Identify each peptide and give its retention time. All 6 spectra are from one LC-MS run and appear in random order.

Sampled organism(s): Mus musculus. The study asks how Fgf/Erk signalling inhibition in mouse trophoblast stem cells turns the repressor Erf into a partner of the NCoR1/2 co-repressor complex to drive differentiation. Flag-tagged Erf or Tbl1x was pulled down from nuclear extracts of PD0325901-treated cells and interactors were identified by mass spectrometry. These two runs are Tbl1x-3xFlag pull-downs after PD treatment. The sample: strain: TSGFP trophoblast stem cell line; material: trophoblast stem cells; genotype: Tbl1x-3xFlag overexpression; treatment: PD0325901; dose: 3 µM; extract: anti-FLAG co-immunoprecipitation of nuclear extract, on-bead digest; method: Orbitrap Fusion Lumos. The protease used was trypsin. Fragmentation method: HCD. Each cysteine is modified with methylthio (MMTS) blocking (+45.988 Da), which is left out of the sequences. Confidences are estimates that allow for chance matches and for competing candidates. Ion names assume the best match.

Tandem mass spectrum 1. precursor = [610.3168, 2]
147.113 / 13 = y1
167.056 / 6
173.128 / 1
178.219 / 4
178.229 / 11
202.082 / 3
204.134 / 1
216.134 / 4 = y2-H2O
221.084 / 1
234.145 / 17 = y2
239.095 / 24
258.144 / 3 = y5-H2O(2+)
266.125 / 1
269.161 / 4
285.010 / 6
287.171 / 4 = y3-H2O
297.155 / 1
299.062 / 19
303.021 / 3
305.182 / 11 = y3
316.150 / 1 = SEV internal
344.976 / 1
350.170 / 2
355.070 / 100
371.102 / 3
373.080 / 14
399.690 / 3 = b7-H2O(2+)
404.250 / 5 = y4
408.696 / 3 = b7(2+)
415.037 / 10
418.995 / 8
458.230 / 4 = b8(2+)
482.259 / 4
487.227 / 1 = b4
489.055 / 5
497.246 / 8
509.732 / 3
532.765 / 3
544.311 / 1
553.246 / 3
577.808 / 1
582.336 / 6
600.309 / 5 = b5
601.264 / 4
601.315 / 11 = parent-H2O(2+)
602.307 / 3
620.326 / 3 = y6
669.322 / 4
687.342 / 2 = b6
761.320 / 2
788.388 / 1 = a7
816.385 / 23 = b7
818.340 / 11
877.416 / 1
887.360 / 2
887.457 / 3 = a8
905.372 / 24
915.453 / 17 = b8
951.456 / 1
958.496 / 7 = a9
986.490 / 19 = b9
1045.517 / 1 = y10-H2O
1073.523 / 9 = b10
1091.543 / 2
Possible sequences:
  RDSQLSEVASK (prob. 99%)
RT (min): 31.1

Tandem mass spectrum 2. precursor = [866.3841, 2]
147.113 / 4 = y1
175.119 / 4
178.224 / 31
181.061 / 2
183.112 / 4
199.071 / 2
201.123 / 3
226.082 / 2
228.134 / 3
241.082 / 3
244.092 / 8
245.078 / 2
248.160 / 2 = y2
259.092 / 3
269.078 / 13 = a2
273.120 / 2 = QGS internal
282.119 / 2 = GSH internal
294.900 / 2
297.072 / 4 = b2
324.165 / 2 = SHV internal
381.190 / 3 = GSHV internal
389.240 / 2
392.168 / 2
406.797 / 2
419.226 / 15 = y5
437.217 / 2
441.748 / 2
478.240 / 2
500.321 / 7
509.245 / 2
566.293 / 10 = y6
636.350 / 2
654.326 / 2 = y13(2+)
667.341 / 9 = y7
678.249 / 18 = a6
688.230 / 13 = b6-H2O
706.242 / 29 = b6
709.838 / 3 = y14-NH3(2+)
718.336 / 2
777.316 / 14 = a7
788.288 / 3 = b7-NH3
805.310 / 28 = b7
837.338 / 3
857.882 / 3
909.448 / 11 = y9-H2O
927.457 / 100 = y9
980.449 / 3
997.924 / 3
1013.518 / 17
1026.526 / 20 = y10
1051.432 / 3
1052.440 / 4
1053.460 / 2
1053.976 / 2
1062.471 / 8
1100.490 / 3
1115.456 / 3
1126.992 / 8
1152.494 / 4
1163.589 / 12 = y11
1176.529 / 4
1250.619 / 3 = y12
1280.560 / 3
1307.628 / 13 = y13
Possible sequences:
  CFQGSHVPYTFGGGTK (prob. 99%)
RT (min): 94.7

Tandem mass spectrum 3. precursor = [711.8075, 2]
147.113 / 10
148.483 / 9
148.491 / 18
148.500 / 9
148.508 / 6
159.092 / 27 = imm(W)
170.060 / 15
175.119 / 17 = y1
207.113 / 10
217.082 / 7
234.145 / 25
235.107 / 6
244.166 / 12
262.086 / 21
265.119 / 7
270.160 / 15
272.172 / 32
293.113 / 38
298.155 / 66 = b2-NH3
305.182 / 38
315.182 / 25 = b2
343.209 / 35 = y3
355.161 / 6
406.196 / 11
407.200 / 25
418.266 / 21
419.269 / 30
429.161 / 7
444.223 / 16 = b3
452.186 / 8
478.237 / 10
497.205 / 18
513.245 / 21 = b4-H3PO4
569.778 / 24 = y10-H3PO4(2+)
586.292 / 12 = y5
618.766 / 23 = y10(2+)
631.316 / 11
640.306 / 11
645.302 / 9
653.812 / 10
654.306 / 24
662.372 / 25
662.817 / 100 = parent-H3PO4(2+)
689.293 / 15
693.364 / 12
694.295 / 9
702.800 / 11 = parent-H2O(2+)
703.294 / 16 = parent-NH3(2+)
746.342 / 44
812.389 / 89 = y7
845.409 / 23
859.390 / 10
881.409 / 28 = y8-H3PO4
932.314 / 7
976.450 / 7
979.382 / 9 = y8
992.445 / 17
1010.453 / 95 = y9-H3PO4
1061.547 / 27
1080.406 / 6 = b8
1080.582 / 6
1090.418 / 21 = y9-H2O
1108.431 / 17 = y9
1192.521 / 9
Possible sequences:
  WKES[+79.9663]PENEPAR (prob. 99%)
RT (min): 45.6

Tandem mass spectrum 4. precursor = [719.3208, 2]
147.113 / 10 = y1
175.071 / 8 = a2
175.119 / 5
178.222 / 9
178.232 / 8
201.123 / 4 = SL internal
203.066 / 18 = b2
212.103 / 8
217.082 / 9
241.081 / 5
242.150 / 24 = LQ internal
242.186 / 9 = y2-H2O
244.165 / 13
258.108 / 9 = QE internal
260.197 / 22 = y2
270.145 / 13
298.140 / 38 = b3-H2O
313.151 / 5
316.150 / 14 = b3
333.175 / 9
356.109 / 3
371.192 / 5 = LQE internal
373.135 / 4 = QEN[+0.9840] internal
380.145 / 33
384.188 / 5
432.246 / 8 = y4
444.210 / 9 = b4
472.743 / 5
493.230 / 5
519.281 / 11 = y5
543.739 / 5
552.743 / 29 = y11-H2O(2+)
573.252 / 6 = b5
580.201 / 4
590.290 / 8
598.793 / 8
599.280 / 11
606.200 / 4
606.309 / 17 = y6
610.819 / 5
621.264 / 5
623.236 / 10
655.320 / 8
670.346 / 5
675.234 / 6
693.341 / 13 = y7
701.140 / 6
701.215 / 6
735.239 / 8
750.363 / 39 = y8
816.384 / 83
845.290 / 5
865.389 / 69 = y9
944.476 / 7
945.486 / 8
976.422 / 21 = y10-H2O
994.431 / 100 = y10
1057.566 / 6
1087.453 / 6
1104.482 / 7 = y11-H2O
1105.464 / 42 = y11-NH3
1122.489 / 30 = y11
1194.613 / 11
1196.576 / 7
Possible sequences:
  DSLQEN[+0.9840]GSSSGDLK (prob. 99%)
RT (min): 54.7

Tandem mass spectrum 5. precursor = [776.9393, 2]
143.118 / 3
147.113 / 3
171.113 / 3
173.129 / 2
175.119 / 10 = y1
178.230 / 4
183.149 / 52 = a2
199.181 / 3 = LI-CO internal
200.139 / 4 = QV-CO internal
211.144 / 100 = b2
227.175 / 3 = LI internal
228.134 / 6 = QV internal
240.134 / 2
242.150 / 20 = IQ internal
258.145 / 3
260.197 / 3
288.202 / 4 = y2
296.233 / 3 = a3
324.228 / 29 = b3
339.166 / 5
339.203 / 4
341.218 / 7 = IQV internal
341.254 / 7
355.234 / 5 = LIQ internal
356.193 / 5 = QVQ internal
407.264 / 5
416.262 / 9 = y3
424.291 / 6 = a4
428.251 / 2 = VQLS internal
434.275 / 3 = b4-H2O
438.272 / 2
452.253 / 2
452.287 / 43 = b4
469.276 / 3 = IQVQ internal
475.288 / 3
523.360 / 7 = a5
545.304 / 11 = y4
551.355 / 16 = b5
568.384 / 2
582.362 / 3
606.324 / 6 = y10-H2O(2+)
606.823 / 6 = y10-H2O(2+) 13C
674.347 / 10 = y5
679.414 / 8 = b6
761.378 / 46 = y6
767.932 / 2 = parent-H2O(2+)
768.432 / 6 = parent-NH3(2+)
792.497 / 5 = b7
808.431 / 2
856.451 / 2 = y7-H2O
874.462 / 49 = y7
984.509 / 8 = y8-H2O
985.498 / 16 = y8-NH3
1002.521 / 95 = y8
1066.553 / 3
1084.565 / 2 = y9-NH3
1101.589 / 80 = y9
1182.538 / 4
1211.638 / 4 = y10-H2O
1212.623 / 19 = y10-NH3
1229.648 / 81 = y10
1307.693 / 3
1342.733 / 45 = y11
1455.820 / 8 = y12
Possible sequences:
  PLIQVQLSEEQIR (prob. 99%)
RT (min): 121.5

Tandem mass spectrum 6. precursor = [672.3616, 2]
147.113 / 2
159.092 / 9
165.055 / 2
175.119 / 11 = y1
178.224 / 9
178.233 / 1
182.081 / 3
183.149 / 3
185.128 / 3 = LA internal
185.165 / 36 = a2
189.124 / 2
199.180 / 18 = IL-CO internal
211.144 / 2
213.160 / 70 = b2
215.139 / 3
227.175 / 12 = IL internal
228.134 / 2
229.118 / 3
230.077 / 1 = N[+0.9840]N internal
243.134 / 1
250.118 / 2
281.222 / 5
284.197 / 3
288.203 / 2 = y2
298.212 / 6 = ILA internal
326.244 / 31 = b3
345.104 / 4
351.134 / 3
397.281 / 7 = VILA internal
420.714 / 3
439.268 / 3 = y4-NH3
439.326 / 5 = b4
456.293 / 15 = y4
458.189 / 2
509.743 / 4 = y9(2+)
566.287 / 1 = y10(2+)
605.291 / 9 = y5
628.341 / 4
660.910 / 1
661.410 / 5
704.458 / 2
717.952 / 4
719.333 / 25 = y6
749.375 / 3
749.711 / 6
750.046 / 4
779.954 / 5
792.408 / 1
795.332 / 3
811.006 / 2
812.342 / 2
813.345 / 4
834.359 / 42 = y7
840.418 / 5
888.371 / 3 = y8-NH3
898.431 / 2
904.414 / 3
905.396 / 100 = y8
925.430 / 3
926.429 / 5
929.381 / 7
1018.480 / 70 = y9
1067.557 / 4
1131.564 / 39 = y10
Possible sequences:
  LVILAN[+0.9840]NCPALR (prob. 98%)
RT (min): 145.3